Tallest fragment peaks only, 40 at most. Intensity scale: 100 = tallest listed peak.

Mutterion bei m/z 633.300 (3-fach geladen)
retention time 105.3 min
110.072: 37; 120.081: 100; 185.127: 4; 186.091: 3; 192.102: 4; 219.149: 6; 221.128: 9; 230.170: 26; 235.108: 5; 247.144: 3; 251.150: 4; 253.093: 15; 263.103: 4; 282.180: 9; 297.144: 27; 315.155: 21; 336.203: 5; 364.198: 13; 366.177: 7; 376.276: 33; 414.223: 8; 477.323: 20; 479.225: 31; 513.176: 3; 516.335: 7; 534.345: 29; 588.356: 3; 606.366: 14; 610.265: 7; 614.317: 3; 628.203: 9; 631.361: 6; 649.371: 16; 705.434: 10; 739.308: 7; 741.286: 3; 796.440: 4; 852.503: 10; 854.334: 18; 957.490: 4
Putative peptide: (ac)-ALHDMEDFTFDGTK(tmt)
Est. probability: 99%
Mods: acetylation on the N-terminus and a TMT 6/10/11-plex tag on K14
Elemental formula: C81[13C]4H125N18[15N]O28S
Share of listed intensity explained: 72%
Backbone bonds with an ion: 10 of 13
Observed mass: 1896.878 Da
Order not shown by the fragments: A1-H3, F8-T9
Peak identities:
120.081	immonium F
110.072	immonium H
376.276	y1
479.225	b4
534.345	y3
230.170	cleaved tag
477.323	y2
854.334	b7
649.371	y4
253.093	internal-HD
364.198	b3
610.265	b5
516.335	y3-H2O
366.177	internal-LHD
739.308	b6
631.361	y4-H2O
235.108	internal-DF-CO
336.203	a3
263.103	internal-DF
796.440	y5
251.150	internal-LH
513.176	internal-HDME

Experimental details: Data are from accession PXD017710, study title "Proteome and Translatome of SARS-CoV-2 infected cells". Sample organism: Homo sapiens. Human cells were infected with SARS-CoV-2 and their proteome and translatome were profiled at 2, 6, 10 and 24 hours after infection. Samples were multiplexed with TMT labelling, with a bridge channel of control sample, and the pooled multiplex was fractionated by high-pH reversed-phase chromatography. Sample conditions: run type: fraction series; material: cells; fraction: 2. The sample was digested using trypsin. Instrument: Q Exactive HF (fragmentation by HCD).